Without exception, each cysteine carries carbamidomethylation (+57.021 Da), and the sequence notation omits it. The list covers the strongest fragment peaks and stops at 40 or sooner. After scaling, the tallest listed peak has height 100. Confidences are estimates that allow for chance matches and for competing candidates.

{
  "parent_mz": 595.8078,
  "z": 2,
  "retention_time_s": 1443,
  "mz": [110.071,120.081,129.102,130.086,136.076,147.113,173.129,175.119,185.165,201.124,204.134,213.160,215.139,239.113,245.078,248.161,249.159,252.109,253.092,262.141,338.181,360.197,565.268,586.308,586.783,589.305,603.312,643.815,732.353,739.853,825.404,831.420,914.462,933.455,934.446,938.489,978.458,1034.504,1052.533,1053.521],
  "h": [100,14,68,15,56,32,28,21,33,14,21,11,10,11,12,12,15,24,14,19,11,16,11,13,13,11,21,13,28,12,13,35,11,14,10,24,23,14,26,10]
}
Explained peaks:
- 175.119: y1 +R
- 603.312: y5
- 732.353: y6 +E
- 831.420: y7 +V
- 978.458: y8 +M[Oxidation]
- 213.160: b2 +LV
- 360.197: b3 +M[Oxidation]
- 914.462: y8-64
- 185.165: a2
Top hit: LVM[Oxidation]VEGELER [99%]
Explained intensity: 23%
Taxon: Scophthalmus maximus
Neutral mass: 1189.601 Da
Stretches of unproven order: L1-V2, G6-E9

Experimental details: Biological source: Scophthalmus maximus. Sample details: material: liver lipid droplets; time: 48 hours post-injection; treatment: PBS injection (control). Peptides were generated by digestion with trypsin. Instrument: Q Exactive HF; fragmentation: HCD.